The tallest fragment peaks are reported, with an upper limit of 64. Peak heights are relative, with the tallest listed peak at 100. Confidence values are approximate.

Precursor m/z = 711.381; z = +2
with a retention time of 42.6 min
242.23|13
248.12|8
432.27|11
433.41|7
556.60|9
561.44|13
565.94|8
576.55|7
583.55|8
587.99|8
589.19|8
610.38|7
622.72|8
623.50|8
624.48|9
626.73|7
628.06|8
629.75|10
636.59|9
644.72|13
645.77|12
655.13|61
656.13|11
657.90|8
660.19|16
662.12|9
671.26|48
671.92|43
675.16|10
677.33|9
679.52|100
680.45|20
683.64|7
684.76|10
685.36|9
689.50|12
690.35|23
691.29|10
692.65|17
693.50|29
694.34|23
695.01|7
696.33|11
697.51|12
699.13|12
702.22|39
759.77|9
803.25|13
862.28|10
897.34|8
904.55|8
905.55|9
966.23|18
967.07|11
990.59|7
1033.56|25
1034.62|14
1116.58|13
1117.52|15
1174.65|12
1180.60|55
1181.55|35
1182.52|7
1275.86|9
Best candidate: IKM(+15.99)ETIEEAITK
Match confidence: confident, 99%
PTMs: oxidation on M3 | Elemental formula: C61H108N14O22S | Calculated monoisotopic mass: 1420.7483 Da | Intensity explained: 33% | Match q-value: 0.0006 | Neutral mass: 1420.747 Da
What each peak is:
242.23|13 "b2"
248.12|8 "y2"
432.27|11 "y4"
433.41|7 "?"
556.60|9 "?"
561.44|13 "y5"
565.94|8 "?"
576.55|7 "?"
583.55|8 "?"
587.99|8 "b10 2+"
589.19|8 "?"
610.38|7 "?"
622.72|8 "?"
623.50|8 "?"
624.48|9 "?"
626.73|7 "?"
628.06|8 "?"
629.75|10 "?"
636.59|9 "?"
644.72|13 "?"
645.77|12 "?"
655.13|61 "y11 2+"
656.13|11 "?"
657.90|8 "?"
660.19|16 "?"
662.12|9 "?"
671.26|48 "?"
671.92|43 "?"
675.16|10 "?"
677.33|9 "?"
679.52|100 "?"
680.45|20 "?"
683.64|7 "?"
684.76|10 "?"
685.36|9 "?"
689.50|12 "?"
690.35|23 "y6"
691.29|10 "y6 isotope"
692.65|17 "?"
693.50|29 "?"
694.34|23 "?"
695.01|7 "?"
696.33|11 "?"
697.51|12 "?"
699.13|12 "?"
702.22|39 "prec-H2O 2+"
759.77|9 "?"
803.25|13 "?"
862.28|10 "?"
897.34|8 "?"
904.55|8 "y8"
905.55|9 "?"
966.23|18 "?"
967.07|11 "?"
990.59|7 "b8"
1033.56|25 "y9"
1034.62|14 "y9 isotope"
1116.58|13 "?"
1117.52|15 "?"
1174.65|12 "b10"
1180.60|55 "y10"
1181.55|35 "y10 isotope"
1182.52|7 "?"
1275.86|9 "?"

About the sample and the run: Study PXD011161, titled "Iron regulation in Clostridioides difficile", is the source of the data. Organism of origin: Clostridioides difficile 050-P50-2011. Conditions of this sample: material: cells (cytoplasmic proteome); genotype: wild type; treatment: low iron; dose: 0.2 µM iron; time: exponential growth phase; medium: Clostridium difficile minimal medium (CDMM). The peptides come from proteins digested with trypsin. Instrument: LTQ Orbitrap Elite; fragmentation: CID. Fragments were measured at unit resolution, so match them within 0.5 m/z.